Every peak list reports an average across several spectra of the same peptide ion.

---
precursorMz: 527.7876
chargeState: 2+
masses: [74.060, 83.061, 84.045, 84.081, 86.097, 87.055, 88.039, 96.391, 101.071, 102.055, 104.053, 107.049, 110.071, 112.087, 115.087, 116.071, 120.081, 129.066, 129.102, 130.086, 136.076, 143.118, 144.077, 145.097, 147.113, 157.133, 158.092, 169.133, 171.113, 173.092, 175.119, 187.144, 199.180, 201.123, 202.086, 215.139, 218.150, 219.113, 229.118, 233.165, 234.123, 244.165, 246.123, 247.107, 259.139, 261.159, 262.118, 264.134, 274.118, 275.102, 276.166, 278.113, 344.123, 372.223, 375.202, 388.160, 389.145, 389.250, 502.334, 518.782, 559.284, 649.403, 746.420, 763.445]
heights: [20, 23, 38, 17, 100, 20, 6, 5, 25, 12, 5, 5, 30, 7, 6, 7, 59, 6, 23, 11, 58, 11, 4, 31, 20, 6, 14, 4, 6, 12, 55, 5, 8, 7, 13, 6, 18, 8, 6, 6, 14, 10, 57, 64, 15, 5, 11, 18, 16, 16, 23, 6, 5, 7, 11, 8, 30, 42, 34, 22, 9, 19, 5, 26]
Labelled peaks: {"175.119": "y1", "276.166": "y2", "389.250": "y3", "502.334": "y4", "649.403": "y5", "763.445": "y6", "158.092": "y1-NH3", "259.139": "y2-NH3", "372.223": "y3-NH3", "746.420": "y6-NH3", "274.118": "b2-H2O", "275.102": "b2-NH3", "388.160": "b3-H2O", "389.145": "b3-NH3", "101.071": "a1", "264.134": "a2", "518.782": "parent-H2O 2+", "187.144": "internal LT-CO", "215.139": "internal LT", "233.165": "internal FL-CO", "234.123": "internal NF-CO", "261.159": "internal FL", "262.118": "internal NF", "278.113": "internal YN", "375.202": "internal NFL", "74.060": "imm T", "84.045": "imm Q-NH3", "86.097": "imm L/I", "87.055": "imm N", "112.087": "imm R-NH3", "120.081": "imm F", "136.076": "imm Y"}
Top candidate: QYNFLLTR
How sure: 99%
Competing matches: n/a
Intensity explained: 62%; Residues whose order the peaks leave open: Q1-Y2

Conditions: Sample species: Escherichia coli. Note that fragmentation was by HCD.